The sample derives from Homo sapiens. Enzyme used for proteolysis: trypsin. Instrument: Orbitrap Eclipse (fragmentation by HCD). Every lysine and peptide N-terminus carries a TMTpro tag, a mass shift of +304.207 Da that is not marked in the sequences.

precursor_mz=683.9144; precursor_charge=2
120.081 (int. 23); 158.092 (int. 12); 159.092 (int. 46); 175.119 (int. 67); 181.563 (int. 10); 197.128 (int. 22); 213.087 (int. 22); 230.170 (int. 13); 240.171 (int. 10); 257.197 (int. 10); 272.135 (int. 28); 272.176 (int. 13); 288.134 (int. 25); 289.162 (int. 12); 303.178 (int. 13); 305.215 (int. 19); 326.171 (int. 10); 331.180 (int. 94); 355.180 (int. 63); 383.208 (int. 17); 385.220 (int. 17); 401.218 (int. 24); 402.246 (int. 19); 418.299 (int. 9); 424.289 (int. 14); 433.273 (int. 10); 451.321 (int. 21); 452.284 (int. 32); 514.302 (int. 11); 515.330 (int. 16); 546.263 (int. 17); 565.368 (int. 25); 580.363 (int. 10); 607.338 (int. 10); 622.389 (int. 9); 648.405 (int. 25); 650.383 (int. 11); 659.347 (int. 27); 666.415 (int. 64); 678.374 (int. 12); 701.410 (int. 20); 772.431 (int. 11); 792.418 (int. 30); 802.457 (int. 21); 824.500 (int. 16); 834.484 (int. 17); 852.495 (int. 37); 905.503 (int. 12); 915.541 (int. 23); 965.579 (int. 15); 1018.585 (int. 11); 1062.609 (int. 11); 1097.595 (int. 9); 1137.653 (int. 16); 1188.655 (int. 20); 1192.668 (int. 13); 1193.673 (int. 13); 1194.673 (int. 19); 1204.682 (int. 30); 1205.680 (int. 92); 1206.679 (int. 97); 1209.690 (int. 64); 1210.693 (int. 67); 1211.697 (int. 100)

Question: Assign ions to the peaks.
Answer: 175.119 (y1 +R) | 289.162 (y2 +N) | 402.246 (y3 +L) | 515.330 (y4 +I) | 701.410 (y5 +W) | 802.457 (y6 +T) | 915.541 (y7 +L) | 452.284 (b1 +F) | 565.368 (b2 +L) | 666.415 (b3 +T) | 852.495 (b4 +W) | 965.579 (b5 +I) | 158.092 (y1-NH3) | 272.135 (y2-NH3) | 385.220 (y3-NH3) | 648.405 (b3-H2O) | 834.484 (b4-H2O) | 424.289 (a1) | 824.500 (a4) | 383.208 (internal-LTW-H2O) | 401.218 (internal-LTW) | 514.302 (internal-LTWI) | 120.081 (immonium F) | 159.092 (immonium W) | 305.215 (whole tag)

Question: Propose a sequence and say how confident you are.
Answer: FLTWILNR - 99%